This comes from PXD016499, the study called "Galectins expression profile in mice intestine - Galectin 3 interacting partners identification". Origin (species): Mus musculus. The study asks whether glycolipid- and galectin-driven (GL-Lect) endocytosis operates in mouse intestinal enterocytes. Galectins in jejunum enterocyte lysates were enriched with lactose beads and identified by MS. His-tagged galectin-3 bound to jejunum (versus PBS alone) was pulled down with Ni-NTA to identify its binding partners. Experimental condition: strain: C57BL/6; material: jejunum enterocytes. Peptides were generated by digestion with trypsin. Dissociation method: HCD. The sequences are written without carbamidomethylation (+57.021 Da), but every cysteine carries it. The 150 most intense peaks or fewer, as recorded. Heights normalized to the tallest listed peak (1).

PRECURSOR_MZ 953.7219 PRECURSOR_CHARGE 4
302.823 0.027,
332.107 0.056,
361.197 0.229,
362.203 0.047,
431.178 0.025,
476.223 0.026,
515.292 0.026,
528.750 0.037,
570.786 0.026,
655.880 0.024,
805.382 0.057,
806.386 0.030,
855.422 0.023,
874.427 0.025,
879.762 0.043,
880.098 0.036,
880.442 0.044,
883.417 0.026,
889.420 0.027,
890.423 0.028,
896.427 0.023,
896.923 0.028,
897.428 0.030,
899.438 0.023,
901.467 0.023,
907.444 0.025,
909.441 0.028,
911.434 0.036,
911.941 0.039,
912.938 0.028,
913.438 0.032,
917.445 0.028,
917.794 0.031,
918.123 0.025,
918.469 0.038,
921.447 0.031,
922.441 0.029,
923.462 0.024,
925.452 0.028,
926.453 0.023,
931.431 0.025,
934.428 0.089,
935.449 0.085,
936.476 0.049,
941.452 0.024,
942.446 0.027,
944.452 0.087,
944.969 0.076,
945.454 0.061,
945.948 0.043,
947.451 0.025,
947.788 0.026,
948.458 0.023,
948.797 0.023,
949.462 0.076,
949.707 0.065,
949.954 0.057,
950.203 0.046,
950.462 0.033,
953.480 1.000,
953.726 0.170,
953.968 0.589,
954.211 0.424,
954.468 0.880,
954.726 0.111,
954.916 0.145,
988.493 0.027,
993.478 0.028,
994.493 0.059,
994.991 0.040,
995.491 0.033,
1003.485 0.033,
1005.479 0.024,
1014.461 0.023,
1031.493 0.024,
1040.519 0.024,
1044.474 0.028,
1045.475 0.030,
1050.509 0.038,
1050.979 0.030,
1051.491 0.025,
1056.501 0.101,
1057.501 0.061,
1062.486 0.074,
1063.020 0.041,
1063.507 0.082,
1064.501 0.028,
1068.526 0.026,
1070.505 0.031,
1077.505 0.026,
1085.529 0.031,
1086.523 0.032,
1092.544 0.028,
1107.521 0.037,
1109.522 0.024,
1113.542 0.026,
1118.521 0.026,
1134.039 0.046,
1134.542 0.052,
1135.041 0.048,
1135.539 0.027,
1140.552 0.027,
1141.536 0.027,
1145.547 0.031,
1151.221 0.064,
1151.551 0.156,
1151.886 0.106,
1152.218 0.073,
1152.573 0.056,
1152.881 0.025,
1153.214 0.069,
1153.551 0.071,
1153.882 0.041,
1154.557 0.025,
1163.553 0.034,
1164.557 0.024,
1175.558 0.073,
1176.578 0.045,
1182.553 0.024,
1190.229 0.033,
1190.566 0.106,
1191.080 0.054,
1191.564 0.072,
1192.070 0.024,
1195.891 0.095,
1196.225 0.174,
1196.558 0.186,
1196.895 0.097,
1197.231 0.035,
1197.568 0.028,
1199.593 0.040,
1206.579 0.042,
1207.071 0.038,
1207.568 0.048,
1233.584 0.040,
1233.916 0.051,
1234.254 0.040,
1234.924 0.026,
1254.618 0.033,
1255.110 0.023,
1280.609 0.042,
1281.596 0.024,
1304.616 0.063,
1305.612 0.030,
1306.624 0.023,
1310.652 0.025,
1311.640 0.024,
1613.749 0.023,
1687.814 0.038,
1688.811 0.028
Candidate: LLESDSRPQNLFSAEHGQEQLKELQETLDDWR
Probability: 99%
Molecular formula: C164H255N47O58
Calculated monoisotopic mass: 3810.8449 Da
Share of listed intensity explained: 34%
Cleavages seen: 19 of 31
Precursor neutral mass: 3810.858 Da
Peak annotations:
332.11,ESD internal
361.20,y2
362.20,y2 isotope
476.22,y3
570.79,b10++
805.38,y6
806.39,y6 isotope
879.76,b23+++
880.10,b23+++ isotope
917.45,b24+++
934.43,y7
941.45,b17++
949.46,precursor-NH3++++
949.71,precursor-NH3++++ isotope
949.95,precursor-NH3++++ 2nd isotope
950.20,precursor-NH3++++ 3rd isotope
994.49,y16++
994.99,y16++ isotope
995.49,y16++ 2nd isotope
1005.48,b18++
1044.47,y8-H2O
1045.48,y8-NH3
1056.50,y26+++
1062.49,y8
1063.02,y17++
1085.53,y27+++
1118.52,y18-H2O++
1134.04,b20++
1134.54,b20++ isotope
1135.04,b20++ 2nd isotope
1135.54,b20++ 3rd isotope
1140.55,b10
1151.22,b30+++
1151.55,b30+++ isotope
1151.89,b30+++ 2nd isotope
1152.22,b30+++ 3rd isotope
1175.56,y9
1190.57,b21++
1195.89,y30+++
1196.23,y30+++ isotope
1196.56,y30+++ 2nd isotope
1196.90,y30+++ 3rd isotope
1206.58,y20++
1207.07,y20++ isotope
1207.57,y20++ 2nd isotope
1233.58,y31+++
1233.92,y31+++ isotope
1234.25,y31+++ 2nd isotope
1254.62,b22++
1255.11,b22++ isotope
1304.62,y10
1305.61,y10 isotope
1306.62,y10 2nd isotope
1310.65,b23-NH3++
1687.81,b15
1688.81,b15 isotope